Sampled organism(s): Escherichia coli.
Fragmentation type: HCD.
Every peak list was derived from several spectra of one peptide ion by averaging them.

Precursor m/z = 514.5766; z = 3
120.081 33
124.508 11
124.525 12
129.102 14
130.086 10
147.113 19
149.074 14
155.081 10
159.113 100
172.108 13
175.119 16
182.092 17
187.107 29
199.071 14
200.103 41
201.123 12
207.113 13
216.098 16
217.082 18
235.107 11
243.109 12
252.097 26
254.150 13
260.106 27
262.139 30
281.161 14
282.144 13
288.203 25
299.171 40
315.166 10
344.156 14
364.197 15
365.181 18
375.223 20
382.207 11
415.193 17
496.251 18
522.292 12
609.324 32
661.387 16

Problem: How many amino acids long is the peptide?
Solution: 13 residues.

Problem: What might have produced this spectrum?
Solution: SVMQEETQSFLDK, 0.99

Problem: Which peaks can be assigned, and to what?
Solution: 147.113 -> y1 | 262.139 -> y2 | 375.223 -> y3 | 522.292 -> y4 | 609.324 -> y5 | 187.107 -> b2 | 129.102 -> y1-H2O | 130.086 -> y1-NH3 | 159.113 -> a2 | 120.081 -> immonium F